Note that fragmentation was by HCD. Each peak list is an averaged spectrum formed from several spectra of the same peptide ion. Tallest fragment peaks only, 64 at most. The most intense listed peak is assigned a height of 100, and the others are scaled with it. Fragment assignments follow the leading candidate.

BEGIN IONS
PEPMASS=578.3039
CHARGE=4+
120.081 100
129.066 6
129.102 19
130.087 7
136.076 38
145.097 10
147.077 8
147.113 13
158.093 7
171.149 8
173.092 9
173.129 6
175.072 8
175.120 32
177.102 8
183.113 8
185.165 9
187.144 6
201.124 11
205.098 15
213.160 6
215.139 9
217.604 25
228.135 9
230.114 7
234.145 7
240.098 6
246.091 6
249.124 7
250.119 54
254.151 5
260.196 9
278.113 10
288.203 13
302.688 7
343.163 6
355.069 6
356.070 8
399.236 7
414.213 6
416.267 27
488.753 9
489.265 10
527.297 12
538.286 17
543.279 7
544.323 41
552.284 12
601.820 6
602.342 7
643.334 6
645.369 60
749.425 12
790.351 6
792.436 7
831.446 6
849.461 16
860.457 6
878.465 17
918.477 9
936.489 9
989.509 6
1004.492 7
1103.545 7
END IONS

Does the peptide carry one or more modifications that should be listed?
Modifications to report: none.

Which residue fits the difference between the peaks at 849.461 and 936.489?
The gap is 87.028, which matches serine (S), residue mass 87.032.

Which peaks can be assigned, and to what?
175.120,y1 +R
288.203,y2 +L
416.267,y3 +Q
544.323,y4 +Q
645.369,y5 +T
792.436,y6 +F
849.461,y7 +G
936.489,y8 +S
175.072,b2 +SS
790.351,b7
1004.492,b9 +TL
552.284,b10²⁺ +V
601.820,b11²⁺ +V
158.093,y1-NH3
399.236,y3-NH3
527.297,y4-NH3
831.446,y7-H2O
918.477,y8-H2O
989.509,y9-H2O
543.279,b10-H2O²⁺
643.334,b12-H2O²⁺
147.077,a2
145.097,internal TA-CO
173.092,internal TA
173.129,internal VT-CO
177.102,internal GF-CO
183.113,internal VT-H2O
185.165,internal LV-CO
187.144,internal TL-CO
201.124,internal VT
205.098,internal GF
213.160,internal LV
215.139,internal TL
230.114,internal TQ
249.124,internal FT
120.081,F immonium

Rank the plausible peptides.
  SSDKKEDTLVVTASGFTQQLR	99%